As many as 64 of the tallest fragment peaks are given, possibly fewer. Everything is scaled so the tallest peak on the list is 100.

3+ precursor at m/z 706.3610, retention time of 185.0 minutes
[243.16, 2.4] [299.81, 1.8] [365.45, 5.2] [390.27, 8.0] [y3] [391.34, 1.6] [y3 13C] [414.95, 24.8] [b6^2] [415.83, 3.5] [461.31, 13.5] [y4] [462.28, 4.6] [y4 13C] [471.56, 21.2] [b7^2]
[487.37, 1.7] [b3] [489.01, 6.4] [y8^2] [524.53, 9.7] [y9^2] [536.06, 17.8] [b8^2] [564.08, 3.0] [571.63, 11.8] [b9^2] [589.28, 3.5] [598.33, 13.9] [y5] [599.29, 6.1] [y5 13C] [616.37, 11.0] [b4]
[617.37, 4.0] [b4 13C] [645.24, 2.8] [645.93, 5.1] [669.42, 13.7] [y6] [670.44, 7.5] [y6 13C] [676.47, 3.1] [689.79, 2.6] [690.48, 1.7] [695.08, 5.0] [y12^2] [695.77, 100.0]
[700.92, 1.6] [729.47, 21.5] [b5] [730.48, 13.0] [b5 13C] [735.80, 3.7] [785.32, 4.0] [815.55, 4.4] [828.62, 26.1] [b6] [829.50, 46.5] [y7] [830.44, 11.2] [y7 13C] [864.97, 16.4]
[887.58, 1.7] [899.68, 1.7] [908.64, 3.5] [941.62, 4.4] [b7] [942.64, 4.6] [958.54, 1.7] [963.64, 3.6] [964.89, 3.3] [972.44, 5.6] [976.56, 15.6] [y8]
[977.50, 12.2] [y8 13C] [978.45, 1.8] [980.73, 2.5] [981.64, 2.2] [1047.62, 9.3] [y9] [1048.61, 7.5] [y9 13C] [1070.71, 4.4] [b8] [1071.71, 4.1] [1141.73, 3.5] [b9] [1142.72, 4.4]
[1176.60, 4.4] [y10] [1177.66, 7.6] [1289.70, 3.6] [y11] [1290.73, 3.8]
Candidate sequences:
#1 [TMT6plex]-DAAEIVLEAFC[Carbamidomethyl]AHASQR (confident, 99%)
Modified residues: a TMT 6/10/11-plex tag on the N-terminus and carbamidomethylation on C11; Molecular formula: C88[13C]4H146N25[15N]O29S; Calculated monoisotopic mass: 2116.0574 Da; Backbone bonds with an ion: 12 of 16; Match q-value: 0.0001; Source protein: Sperm-associated antigen 5 (SPAG5, Q96R06); Position in protein: 579-595; Taxon: Homo sapiens; Observed mass: 2116.061 Da; Stretches of unproven order: D1-A3, S15-R17

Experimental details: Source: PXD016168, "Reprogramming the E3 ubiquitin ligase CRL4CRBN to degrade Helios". This sample is of Homo sapiens origin. Sample conditions: run type: fraction series; strain: Jurkat; material: cells; health: T-cell acute lymphoblastic leukemia cell line; time: 4 hours; tmt channels: vehicle (DMSO) x3, ALV1 1 µM, ALV2 1 µM; fraction: 17. Protease: trypsin. Data were collected with CID fragmentation on Orbitrap Fusion Lumos. Fragment masses are of low resolution, good to about 0.5 m/z.